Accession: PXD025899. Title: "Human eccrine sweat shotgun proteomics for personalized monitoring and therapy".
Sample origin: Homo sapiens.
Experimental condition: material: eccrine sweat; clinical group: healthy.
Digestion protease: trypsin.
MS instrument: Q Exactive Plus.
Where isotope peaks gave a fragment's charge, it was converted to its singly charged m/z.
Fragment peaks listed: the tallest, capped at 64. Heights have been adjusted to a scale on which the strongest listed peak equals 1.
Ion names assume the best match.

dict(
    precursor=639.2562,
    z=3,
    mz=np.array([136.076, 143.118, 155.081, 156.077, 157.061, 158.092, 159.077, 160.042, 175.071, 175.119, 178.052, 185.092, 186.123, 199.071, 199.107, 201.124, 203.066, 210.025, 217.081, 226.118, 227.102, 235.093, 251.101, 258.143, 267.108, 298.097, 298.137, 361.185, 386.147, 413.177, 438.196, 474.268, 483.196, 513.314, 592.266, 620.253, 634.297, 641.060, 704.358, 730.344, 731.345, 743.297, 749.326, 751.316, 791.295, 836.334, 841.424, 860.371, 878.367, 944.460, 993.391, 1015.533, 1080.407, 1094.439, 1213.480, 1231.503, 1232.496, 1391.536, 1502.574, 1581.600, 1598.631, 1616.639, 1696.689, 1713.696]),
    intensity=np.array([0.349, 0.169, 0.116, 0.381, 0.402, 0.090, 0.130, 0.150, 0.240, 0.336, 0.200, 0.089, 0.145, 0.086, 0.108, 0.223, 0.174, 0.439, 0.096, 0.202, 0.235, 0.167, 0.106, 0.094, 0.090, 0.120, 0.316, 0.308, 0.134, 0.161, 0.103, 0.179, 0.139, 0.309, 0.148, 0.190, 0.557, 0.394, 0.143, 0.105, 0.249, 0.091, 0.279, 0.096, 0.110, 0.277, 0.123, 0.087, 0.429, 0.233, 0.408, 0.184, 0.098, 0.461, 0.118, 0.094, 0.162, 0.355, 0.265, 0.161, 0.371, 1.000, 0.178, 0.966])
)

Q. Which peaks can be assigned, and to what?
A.
m/z 175.12: y1
m/z 361.19: y3
m/z 474.27: y4
m/z 634.30: y5
m/z 749.33: y6
m/z 878.37: y7
m/z 993.39: y8
m/z 1094.44: y9
m/z 1231.50: y10
m/z 1391.54: y11
m/z 1616.64: y13
m/z 1713.70: y14
m/z 203.07: b2
m/z 158.09: y1-NH3
m/z 1213.48: y10-H2O
m/z 1502.57: y12-NH3
m/z 1598.63: y13-H2O
m/z 1696.69: y14-NH3
m/z 175.07: a2
m/z 199.07: int(TD-H2O)
m/z 217.08: int(TD)
m/z 226.12: int(PQ)
m/z 298.10: int(C(cam)H)
m/z 386.15: int(PQC(cam))
m/z 438.20: int(DPPQ)

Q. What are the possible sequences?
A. SDPPQC(cam)HTDQ(deam)DC(cam)LGER
Confidence in the match: confident, 99%
Also possible: none

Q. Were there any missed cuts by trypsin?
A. There are none.

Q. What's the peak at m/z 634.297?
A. What appears at m/z 634.297 is y5, namely the last 5 residues (CLGER), charge 1+.

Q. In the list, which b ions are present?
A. b2.